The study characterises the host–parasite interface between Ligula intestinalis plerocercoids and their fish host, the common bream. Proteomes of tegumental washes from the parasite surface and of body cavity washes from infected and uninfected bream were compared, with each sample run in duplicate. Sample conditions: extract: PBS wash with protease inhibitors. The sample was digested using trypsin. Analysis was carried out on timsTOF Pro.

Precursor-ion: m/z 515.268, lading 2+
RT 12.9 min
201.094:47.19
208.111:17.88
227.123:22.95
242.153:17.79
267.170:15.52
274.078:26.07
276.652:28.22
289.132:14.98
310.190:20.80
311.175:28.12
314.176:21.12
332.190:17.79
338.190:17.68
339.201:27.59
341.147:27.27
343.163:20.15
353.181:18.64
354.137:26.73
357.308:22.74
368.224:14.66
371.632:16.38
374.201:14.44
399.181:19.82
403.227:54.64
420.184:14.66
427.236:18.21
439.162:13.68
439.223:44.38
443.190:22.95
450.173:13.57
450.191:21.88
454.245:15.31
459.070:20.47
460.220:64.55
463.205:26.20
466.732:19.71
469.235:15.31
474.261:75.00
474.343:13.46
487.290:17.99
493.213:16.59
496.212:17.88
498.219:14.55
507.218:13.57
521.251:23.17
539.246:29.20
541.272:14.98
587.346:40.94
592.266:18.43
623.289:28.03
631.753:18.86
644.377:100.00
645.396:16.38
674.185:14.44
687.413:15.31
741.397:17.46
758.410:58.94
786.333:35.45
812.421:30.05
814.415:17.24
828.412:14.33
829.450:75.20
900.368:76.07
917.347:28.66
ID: AEANGLAAQGK, probability 0.99
Modified residues: none
Explained intensity: 32%
Cleavages seen: 7 of 10
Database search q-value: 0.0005
Neutral mass: 1028.521 Da
Interpreted peaks: {"y7-NH3^2": 314.176, "y3": 332.190, "y4": 403.227, "b5": 443.190, "y5": 474.261, "b6-NH3": 539.246, "y6": 587.346, "y7": 644.377, "y8-NH3": 741.397, "y8": 758.410, "y9-NH3": 812.421, "y9": 829.450}